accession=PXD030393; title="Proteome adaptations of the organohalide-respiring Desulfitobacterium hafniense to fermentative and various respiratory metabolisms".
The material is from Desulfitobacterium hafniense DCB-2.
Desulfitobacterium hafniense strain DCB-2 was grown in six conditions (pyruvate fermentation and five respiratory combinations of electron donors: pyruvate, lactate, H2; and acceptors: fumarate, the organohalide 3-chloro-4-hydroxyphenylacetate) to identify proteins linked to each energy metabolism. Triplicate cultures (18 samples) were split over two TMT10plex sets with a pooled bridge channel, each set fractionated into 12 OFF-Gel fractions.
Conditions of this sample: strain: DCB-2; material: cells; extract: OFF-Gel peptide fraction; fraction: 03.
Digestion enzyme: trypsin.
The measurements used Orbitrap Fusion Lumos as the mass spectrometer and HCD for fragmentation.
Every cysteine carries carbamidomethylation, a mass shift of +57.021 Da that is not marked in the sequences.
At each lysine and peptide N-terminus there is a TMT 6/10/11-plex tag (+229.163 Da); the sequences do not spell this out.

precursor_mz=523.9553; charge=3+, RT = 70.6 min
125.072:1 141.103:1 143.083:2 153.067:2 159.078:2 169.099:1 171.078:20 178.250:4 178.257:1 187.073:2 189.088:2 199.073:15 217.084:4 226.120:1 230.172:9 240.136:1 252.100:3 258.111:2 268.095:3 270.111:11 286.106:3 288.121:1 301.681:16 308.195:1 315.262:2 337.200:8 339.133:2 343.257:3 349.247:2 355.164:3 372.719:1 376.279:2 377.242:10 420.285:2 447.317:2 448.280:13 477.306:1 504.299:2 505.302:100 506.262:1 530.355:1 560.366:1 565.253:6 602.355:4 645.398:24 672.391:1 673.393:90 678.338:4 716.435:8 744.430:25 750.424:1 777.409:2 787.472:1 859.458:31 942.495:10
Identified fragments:
376.279	y1 +K
447.317	y2 +A
565.253	b3 +GM[+31.9898]D
678.338	b4 +L
777.409	b5 +V
530.355	y3-CH4SO
230.172	tag ion
Likeliest peptide: GM[+31.9898]DLVQAM[+15.9949]AK
Match probability: 40%